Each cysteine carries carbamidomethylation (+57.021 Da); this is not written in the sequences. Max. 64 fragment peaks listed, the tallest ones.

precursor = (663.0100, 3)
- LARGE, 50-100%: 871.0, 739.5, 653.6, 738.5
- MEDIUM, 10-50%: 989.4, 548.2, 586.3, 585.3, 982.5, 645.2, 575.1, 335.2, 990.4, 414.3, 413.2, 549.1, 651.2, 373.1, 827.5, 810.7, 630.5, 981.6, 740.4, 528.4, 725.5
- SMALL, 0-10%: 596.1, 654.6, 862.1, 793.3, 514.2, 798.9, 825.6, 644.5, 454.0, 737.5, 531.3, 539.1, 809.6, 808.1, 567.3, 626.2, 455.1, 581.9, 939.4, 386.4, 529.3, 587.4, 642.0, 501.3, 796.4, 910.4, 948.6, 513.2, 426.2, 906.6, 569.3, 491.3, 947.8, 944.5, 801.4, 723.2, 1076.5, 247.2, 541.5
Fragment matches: 373.1: y3 +PEK, 825.6: y7, 413.2: y7 2+, 939.4: y9 +GG, 725.5: y14 2+, 827.5: y16 2+ +GM(ox), 871.0: y17 2+ +S, 944.5: y18 2+ +F, 247.2: b2 +VF, 723.2: b7, 581.9: b12 2+, 630.5: b13 2+ +P, 808.1: b16 2+ +EII, 862.1: y17-H2O 2+, 798.9: y15 2+ or b16-H2O 2+
Peptide call: VFSGM(ox)GKPIDGGPEIIPEK
Chance of being right: 99%
Modified residues: oxidation on M5
Cleavages seen: 9 of 18
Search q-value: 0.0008
Protein match: V-type ATP synthase beta chain (ntpB, A0A136WD19)
Protein's organism: Anaerotignum neopropionicum
Residues whose order the peaks leave open: G4-M5, G6-K7, P8-D10, E14-I16, P17-K19

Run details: Organisms in this study: Acetobacterium wieringae and Anaerotignum neopropionicum DSM 3847. Sample conditions: strain: Acetobacterium wieringae strain JM + Anaerotignum neopropionicum DSM 3847; material: cell pellet; treatment: carbon monoxide with 20 mM acetate; medium: basal medium with 1 mM formate, 0.1 g/L yeast extract, 20 mM acetate, CO/N2/CO2 (50:30:20) headspace; time: day 15; extract: SDS lysate, in-gel trypsin digest; fraction: gel slice 1. Proteolysis: trypsin. For these measurements the instrument was LTQ Orbitrap and fragmentation was done by CID. The fragment scans are low resolution (about ±0.5 m/z).